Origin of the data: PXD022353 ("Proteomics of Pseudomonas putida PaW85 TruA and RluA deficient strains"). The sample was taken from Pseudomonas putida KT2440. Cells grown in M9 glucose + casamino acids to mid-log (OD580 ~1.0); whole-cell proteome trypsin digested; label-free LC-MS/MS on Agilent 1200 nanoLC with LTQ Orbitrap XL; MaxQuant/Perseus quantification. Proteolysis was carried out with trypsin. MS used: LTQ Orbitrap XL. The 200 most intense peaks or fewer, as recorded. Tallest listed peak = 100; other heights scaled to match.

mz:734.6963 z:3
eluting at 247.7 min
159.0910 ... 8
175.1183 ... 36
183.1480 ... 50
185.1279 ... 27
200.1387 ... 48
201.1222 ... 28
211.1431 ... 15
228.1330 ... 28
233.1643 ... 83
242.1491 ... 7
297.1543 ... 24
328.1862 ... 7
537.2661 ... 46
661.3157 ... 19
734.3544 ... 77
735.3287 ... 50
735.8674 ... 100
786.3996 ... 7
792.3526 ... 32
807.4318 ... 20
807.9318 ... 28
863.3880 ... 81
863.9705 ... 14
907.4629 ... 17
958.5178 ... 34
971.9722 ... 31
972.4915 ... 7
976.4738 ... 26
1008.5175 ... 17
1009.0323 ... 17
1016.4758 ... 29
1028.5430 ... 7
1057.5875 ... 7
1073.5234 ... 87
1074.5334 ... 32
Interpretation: AGLATVDWSDIPLAMEDIER
Conf.: strong, 90%
Modified residues: none
Elemental formula: C96H152N24O33S
Monoisotopic mass: 2201.0674 Da
Mass error: -0.2 ppm
Share of listed intensity explained: 43%
Backbone bonds with an ion: 7 of 19
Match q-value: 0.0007
Organism: Pseudomonas putida
Order taken from the database: A1-L3, A4-I11, E16-E19
Annotated peaks:
- 1073.52: y9
- 863.39: y7
- 183.15: internal IP-CO
- 537.27: y9++
- 175.12: y1
- 1074.53: y9 isotope
- 792.35: y6
- 201.12: internal TV
- 185.13: internal LA
- 976.47: y8
- 661.32: y5
- 211.14: internal IP
- 159.09: W immonium
- 242.15: b3